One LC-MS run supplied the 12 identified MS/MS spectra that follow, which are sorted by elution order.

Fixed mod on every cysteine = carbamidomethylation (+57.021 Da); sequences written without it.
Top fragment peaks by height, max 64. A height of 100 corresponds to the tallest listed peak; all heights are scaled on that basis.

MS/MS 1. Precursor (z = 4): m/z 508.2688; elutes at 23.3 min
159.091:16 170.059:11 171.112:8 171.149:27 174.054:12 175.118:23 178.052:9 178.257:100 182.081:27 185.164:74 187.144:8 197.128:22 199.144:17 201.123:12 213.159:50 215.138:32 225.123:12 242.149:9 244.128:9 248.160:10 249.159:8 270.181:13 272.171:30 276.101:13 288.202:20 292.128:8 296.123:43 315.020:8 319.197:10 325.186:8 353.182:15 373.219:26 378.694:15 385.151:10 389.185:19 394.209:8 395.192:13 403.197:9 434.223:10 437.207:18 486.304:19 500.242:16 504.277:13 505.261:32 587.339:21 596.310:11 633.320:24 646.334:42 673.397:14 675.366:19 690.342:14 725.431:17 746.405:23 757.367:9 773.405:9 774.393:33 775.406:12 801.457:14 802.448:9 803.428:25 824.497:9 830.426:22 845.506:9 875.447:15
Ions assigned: [(248.16, "y2"), (319.20, "y3"), (434.22, "y4"), (505.26, "y5"), (675.37, "y7"), (803.43, "y8"), (199.14, "b2"), (504.28, "b9++"), (244.13, "y5-H2O++"), (171.15, "a2")]
Shortlist: {"VVVLHDKDTYGQGLADATK": "90%"}

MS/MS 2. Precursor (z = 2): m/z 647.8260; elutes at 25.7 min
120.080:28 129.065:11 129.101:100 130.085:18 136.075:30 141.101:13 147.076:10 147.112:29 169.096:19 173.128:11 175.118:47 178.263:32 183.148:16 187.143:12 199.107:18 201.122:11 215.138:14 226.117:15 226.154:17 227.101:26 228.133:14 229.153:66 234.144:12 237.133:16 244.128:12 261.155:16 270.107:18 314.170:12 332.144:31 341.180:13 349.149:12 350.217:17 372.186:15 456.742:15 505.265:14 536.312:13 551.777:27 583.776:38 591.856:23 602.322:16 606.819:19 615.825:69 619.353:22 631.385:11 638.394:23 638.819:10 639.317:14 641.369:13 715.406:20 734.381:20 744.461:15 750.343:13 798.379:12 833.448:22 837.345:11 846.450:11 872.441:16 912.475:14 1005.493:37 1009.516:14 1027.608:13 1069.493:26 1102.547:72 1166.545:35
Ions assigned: [(175.12, "y1"), (536.31, "y4"), (798.38, "y6"), (1069.49, "y9"), (1166.55, "y10"), (583.78, "y10++"), (226.15, "b2"), (619.35, "y5-CH4SO"), (734.38, "y6-CH4SO"), (833.45, "y7-CH4SO"), (1005.49, "y9-CH4SO"), (1102.55, "y10-CH4SO"), (551.78, "y10-CH4SO++"), (615.83, "parent-CH4SO++"), (638.82, "parent-H2O++"), (120.08, "imm(F)"), (639.32, "parent-H2O++ 13C")]
Shortlist: {"KPGDVDM[+15.9949]TIFR": "99%"}

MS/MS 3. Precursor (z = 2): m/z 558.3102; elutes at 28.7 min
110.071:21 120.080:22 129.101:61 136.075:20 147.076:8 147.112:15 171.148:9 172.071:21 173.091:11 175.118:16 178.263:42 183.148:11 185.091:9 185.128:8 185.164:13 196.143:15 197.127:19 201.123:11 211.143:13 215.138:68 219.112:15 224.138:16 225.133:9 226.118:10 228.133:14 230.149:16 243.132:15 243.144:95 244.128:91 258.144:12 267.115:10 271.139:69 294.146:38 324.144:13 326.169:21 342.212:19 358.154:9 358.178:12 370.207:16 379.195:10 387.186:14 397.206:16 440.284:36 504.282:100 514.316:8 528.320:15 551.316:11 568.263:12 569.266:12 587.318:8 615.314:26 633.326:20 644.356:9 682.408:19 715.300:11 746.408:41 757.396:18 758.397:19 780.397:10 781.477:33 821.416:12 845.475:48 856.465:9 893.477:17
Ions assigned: [(147.11, "y1"), (294.15, "y2"), (504.28, "y4"), (633.33, "y5"), (746.41, "y6"), (845.48, "y7"), (172.07, "b3"), (271.14, "b4"), (370.21, "b5"), (129.10, "y1-H2O"), (230.15, "y2-CH4SO"), (440.28, "y4-CH4SO"), (615.31, "y5-H2O"), (682.41, "y6-CH4SO"), (781.48, "y7-CH4SO"), (243.14, "a4"), (342.21, "a5"), (358.18, "internal-PIM[+15.9949]")]
Shortlist: {"GGGVVLEPIM[+15.9949]K": "99%"}
Further peaks fit a co-eluting peptide: HWPFM[+15.9949]VVNDAGRPK [z=3] - b2 324.14, y5 528.32, b4 568.26, b5 715.30, y7 757.40, y8 856.47

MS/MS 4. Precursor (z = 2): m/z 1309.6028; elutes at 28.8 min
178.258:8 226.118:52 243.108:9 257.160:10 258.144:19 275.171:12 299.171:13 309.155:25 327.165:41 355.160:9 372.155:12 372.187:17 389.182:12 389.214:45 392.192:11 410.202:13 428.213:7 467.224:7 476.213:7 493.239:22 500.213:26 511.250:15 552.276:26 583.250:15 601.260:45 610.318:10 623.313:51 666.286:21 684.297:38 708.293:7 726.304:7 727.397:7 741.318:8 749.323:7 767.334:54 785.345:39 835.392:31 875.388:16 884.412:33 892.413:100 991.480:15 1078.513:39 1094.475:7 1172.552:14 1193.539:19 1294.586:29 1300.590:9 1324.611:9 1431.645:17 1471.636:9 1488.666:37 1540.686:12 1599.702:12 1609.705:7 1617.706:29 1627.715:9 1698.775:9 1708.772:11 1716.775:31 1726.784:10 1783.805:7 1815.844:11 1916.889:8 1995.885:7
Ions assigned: [(275.17, "y2"), (389.21, "y3"), (552.28, "y4"), (623.31, "y5"), (835.39, "y7"), (892.41, "y8"), (991.48, "y9"), (1078.51, "y10"), (1193.54, "y11"), (1294.59, "y12"), (1431.65, "y13"), (1488.67, "y14"), (1617.71, "y15"), (1716.78, "y16"), (1815.84, "y17"), (1916.89, "y18"), (1172.55, "y22++"), (372.16, "b3"), (500.21, "b4"), (601.26, "b5"), (1324.61, "b12"), (1540.69, "b14"), (1627.72, "b15"), (1726.78, "b16"), (1783.81, "b17"), (1995.89, "b19"), (257.16, "y2-H2O"), (258.14, "y2-NH3"), (372.19, "y3-NH3"), (875.39, "y8-NH3"), (1471.64, "y14-NH3"), (1599.70, "y15-H2O"), (1698.78, "y16-H2O"), (583.25, "b5-H2O"), (684.30, "b6-H2O"), (785.35, "b7-H2O"), (884.41, "b8-H2O"), (1609.71, "b15-H2O"), (1708.77, "b16-H2O"), (1300.59, "parent-H2O++"), (226.12, "internal-PQ"), (243.11, "internal-NQ"), (309.16, "internal-PQT-H2O"), (327.17, "internal-PQT"), (389.18, "internal-YPQ"), (428.21, "internal-PQTT")]
Shortlist: {"[-17.0265]-QYPQTTTVVEGHTDSVGPDAYNQK": "99%"}

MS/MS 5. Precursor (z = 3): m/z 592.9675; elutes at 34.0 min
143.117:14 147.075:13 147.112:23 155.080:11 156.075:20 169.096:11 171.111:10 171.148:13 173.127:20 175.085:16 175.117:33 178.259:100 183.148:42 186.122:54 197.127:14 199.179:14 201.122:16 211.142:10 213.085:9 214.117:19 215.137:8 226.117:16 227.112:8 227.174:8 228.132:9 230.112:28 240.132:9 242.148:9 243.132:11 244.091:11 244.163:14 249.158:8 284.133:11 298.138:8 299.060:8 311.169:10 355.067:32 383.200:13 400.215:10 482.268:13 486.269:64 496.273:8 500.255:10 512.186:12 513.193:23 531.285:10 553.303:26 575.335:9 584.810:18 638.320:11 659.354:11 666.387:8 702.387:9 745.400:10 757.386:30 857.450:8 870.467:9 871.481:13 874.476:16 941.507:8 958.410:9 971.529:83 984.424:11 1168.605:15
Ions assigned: [(156.08, "y1"), (227.11, "y2"), (284.13, "y3"), (383.20, "y4"), (482.27, "y5"), (553.30, "y6"), (666.39, "y7")]
Shortlist: {"ASNPAEAEAAAQIAVVGAH": "90%"}

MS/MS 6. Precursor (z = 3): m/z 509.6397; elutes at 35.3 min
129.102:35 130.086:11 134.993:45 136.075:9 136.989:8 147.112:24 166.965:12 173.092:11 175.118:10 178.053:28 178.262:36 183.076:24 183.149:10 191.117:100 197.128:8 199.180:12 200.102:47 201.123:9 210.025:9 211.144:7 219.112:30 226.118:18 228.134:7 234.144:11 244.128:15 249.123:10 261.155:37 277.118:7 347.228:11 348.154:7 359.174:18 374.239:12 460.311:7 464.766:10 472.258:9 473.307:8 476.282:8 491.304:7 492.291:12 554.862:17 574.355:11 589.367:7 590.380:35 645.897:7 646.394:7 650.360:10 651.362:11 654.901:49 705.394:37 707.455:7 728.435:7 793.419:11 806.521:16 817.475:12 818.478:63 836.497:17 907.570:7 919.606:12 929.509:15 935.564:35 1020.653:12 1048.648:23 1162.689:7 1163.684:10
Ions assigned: [(147.11, "y1"), (261.16, "y2"), (374.24, "y3"), (473.31, "y4"), (554.86, "y10++"), (590.38, "y11++"), (654.90, "y12++"), (728.44, "y13++"), (219.11, "b2"), (348.15, "b3"), (129.10, "y1-H2O"), (130.09, "y1-NH3"), (244.13, "y2-NH3"), (645.90, "y12-H2O++"), (646.39, "y12-NH3++"), (191.12, "a2")]
Shortlist: {"AFEAGLRPIVVINK": "99%"}

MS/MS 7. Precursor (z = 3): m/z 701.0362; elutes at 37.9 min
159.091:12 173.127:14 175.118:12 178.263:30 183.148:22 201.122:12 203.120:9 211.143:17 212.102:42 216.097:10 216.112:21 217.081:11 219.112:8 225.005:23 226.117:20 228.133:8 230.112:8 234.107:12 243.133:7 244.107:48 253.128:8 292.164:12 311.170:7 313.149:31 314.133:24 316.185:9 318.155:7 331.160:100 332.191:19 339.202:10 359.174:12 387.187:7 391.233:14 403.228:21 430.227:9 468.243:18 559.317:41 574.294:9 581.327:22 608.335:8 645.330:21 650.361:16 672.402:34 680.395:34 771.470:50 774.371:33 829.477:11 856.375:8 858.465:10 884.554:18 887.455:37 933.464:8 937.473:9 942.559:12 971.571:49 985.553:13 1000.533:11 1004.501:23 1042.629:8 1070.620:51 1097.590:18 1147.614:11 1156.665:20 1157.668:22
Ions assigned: [(175.12, "y1"), (574.29, "y5"), (645.33, "y6"), (774.37, "y7"), (887.46, "y8"), (1000.53, "y9"), (1097.59, "y10"), (219.11, "b2"), (933.46, "b9"), (1004.50, "b10")]
Shortlist: {"AFADKLTDAAPLIEAQEAAR": "90%"}

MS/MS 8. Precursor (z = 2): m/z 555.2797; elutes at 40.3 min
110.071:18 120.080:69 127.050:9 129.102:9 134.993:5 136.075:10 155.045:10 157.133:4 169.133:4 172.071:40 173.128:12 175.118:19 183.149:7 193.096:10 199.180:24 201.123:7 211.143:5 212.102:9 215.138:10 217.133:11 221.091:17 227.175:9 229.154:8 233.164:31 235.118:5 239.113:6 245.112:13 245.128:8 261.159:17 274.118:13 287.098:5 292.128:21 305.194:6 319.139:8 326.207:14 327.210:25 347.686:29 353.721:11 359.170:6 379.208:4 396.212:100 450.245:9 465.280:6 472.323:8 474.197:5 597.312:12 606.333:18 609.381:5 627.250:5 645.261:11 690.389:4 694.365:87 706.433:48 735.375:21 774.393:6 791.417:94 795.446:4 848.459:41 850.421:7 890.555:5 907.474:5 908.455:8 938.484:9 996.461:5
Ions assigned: [(175.12, "y1"), (379.21, "y3"), (450.25, "y4"), (597.31, "y5"), (694.37, "y6"), (347.69, "y6++"), (791.42, "y7"), (396.21, "y7++"), (938.48, "y8"), (172.07, "b2"), (319.14, "b3"), (774.39, "y7-NH3"), (155.05, "b2-NH3"), (217.13, "internal-FP-CO"), (245.13, "internal-FP"), (359.17, "internal-NFP"), (120.08, "imm(F)")]
Shortlist: {"GNFPPFAGFR": "99%"}

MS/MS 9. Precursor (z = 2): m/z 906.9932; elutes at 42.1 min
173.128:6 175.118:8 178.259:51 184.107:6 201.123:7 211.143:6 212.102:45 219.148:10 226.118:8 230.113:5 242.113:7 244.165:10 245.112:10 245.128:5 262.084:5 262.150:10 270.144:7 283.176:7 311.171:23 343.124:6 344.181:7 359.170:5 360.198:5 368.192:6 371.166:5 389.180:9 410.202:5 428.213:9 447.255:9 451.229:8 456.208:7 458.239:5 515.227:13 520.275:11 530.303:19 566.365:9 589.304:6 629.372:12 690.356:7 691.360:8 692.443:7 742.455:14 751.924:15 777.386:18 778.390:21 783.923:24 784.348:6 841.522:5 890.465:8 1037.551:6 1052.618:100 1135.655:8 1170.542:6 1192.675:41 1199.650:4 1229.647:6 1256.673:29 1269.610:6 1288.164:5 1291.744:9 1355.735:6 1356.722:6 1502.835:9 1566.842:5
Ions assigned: [(175.12, "y1"), (360.20, "y3"), (530.30, "y5"), (629.37, "y6"), (742.46, "y7"), (841.52, "y8"), (1052.62, "y10"), (1199.65, "y11"), (1256.67, "y12"), (1355.74, "y13"), (1566.84, "y15"), (783.92, "y15++"), (458.24, "b4"), (1135.66, "y11-CH4SO"), (1192.68, "y12-CH4SO"), (1291.74, "y13-CH4SO"), (1502.84, "y15-CH4SO"), (751.92, "y15-CH4SO++"), (219.15, "a2"), (311.17, "internal-PNV"), (359.17, "internal-FPN"), (368.19, "internal-PNVG"), (515.23, "internal-PNVGM[+15.9949]")]
Shortlist: {"VFPNVGM[+15.9949]PNVLVGLQGR": "99%"}

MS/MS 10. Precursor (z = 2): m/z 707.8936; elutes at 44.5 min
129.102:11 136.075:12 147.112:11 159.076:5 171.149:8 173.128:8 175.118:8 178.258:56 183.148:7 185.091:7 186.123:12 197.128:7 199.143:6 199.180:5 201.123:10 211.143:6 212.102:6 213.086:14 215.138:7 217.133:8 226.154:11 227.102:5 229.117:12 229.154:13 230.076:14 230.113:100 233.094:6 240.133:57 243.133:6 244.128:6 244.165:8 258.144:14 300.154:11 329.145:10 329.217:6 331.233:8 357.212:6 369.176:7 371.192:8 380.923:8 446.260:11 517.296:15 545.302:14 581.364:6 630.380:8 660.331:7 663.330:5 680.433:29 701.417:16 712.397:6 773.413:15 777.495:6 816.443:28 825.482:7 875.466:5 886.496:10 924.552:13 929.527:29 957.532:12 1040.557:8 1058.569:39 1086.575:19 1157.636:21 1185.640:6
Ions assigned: [(147.11, "y1"), (331.23, "y3"), (446.26, "y4"), (517.30, "y5"), (630.38, "y6"), (701.42, "y7"), (816.44, "y8"), (929.53, "y9"), (1058.57, "y10"), (1157.64, "y11"), (159.08, "b2"), (258.14, "b3"), (357.21, "b4"), (129.10, "y1-H2O"), (1040.56, "y10-H2O"), (240.13, "b3-H2O"), (329.22, "a4"), (300.15, "internal-LDA"), (371.19, "internal-DALA")]
Shortlist: {"GTVVELDALADAIK": "99%"}

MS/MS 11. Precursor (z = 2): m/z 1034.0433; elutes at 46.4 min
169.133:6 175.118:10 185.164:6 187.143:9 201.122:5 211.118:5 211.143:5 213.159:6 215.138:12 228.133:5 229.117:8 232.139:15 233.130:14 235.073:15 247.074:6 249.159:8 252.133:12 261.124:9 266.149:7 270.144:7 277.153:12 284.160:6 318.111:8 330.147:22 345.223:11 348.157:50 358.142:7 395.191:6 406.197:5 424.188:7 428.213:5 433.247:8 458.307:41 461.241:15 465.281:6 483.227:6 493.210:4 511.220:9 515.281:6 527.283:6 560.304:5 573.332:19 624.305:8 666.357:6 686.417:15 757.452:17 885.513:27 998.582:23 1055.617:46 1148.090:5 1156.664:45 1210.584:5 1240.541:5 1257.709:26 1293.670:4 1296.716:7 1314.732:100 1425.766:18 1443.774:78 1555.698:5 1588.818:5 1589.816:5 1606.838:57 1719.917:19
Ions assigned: [(175.12, "y1"), (232.14, "y2"), (345.22, "y3"), (458.31, "y4"), (573.33, "y5"), (686.42, "y6"), (757.45, "y7"), (885.51, "y8"), (1055.62, "y10"), (1156.66, "y11"), (1257.71, "y12"), (1314.73, "y13"), (1443.77, "y14"), (1606.84, "y15"), (1719.92, "y16"), (201.12, "b2"), (348.16, "b3"), (461.24, "b4"), (624.31, "b5"), (1296.72, "y13-H2O"), (1425.77, "y14-H2O"), (1588.82, "y15-H2O"), (1589.82, "y15-NH3"), (284.16, "b3-CH4SO"), (330.15, "b3-H2O"), (560.30, "b5-CH4SO"), (433.25, "a4"), (229.12, "internal-LD"), (233.13, "internal-M[+15.9949]L-CO"), (235.07, "internal-SM[+15.9949]"), (249.16, "internal-LY-CO"), (261.12, "internal-M[+15.9949]L"), (277.15, "internal-LY"), (406.20, "internal-LYE"), (424.19, "internal-M[+15.9949]LY"), (428.21, "internal-QALD"), (511.22, "internal-SM[+15.9949]LY")]
Shortlist: {"ISM[+15.9949]LYEGTTGIQALDLLGR": "99%"}

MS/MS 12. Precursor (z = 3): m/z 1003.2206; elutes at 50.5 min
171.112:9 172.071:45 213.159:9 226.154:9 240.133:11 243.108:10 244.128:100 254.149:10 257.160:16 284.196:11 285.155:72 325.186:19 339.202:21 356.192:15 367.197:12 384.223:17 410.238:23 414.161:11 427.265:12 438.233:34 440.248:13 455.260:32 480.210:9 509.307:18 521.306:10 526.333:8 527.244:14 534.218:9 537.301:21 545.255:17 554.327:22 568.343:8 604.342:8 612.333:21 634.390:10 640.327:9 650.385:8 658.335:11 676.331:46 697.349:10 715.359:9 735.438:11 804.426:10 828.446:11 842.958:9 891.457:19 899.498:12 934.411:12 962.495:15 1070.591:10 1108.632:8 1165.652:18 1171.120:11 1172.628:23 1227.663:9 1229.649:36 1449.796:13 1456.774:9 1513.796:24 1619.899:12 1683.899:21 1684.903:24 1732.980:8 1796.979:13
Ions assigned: [(480.21, "y4"), (676.33, "y6"), (804.43, "y7"), (891.46, "y8"), (962.50, "y9"), (1172.63, "y11"), (1229.65, "y12"), (1456.77, "y14"), (1513.80, "y15"), (1683.90, "y17"), (1796.98, "y18"), (1171.12, "y24++"), (1227.66, "y25++"), (172.07, "b2"), (285.16, "b3"), (384.22, "b4"), (455.26, "b5"), (554.33, "b6"), (612.33, "y6-CH4SO"), (1108.63, "y11-CH4SO"), (1165.65, "y12-CH4SO"), (1449.80, "y15-CH4SO"), (1619.90, "y17-CH4SO"), (1732.98, "y18-CH4SO"), (367.20, "b4-NH3"), (438.23, "b5-NH3"), (537.30, "b6-NH3"), (650.39, "b7-NH3"), (257.16, "a3"), (427.27, "a5"), (526.33, "a6"), (171.11, "internal-VA"), (213.16, "internal-LV"), (226.15, "internal-KP"), (284.20, "internal-LVA"), (339.20, "internal-GPLA"), (1684.90, "y17 13C")]
Shortlist: {"GNLVAVISDGTAILGLGNLGPLASKPVM[+15.9949]EGK": "98%"}

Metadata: The peptides come from proteins digested with trypsin. The mass spectrometer used was Orbitrap Fusion Lumos, with HCD as the fragmentation method.